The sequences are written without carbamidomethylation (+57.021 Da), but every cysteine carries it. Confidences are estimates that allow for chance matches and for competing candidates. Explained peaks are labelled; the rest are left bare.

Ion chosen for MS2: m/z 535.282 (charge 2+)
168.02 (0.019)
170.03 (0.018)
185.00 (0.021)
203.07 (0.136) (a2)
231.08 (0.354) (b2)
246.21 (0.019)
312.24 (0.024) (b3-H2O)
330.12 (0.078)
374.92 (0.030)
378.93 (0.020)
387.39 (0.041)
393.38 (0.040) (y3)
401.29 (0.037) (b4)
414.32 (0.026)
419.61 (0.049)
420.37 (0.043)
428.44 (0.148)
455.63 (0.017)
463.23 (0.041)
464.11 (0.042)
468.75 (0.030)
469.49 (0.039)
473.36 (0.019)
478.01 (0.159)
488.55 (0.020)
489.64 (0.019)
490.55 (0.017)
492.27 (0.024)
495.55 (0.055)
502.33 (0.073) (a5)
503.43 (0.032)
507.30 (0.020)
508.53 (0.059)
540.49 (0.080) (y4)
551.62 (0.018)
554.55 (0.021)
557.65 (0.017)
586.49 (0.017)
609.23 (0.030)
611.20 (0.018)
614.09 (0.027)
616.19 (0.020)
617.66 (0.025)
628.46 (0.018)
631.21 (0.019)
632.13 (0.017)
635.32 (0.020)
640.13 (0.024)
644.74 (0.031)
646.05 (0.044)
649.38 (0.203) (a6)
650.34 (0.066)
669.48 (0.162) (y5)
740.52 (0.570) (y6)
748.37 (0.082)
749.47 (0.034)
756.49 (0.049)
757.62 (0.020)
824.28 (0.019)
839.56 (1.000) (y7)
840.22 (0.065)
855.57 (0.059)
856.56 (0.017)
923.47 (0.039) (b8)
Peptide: TEVAEFFVK, high, 99%
Elemental formula: C51H76N10O15
Intensity explained: 59%
Bond coverage: 6 of 8
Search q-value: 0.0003
Measured neutral mass: 1068.549 Da
Residues whose order the peaks leave open: T1-E2, F7-V8

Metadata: Protein digestion was performed with trypsin. Fragments were measured at unit resolution, so match them within 0.5 m/z.